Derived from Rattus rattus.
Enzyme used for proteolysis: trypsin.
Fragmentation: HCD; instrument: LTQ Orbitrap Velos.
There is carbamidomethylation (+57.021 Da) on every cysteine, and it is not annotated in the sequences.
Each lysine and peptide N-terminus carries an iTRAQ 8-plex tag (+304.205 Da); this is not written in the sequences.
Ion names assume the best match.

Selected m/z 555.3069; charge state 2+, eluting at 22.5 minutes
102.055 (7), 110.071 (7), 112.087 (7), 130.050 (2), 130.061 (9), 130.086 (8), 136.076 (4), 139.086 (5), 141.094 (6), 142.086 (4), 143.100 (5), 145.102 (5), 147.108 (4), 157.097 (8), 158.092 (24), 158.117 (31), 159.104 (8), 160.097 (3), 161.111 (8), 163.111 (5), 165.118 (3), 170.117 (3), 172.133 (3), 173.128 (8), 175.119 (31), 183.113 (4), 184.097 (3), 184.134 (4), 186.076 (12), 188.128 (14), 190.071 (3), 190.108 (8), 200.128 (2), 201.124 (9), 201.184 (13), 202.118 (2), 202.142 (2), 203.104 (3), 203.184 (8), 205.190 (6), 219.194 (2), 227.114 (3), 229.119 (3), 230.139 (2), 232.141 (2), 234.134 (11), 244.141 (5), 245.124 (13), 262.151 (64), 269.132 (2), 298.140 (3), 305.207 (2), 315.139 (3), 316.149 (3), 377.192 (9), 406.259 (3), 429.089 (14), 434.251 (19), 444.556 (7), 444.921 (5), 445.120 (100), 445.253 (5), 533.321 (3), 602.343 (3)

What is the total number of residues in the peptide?
Its length is 7 residues.

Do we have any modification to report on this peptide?
No, there is none to report.

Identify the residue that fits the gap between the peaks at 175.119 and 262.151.
A gap of 87.032 fits serine (S), residue mass 87.032.

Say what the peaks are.
102.06 = imm(E), 112.09 = imm(R-NH3), 158.09 = y1-NH3, 175.12 = y1, 244.14 = y2-H2O, 245.12 = y2-NH3, 262.15 = y2, 298.14 = int. SLD-H2O, 305.21 = tag ion, 316.15 = int. SLD, 406.26 = a1, 434.25 = b1, 533.32 = b2, 602.34 = b3-H2O

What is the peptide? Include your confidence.
#1 EVSLDSR | secure, 99%

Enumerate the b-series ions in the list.
b1 and b2.

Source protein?
Regulator of G-protein signaling 19 (Rgs19, O70521, Rattus norvegicus), residues 154 to 160; it is shared, with other genes numbering 2.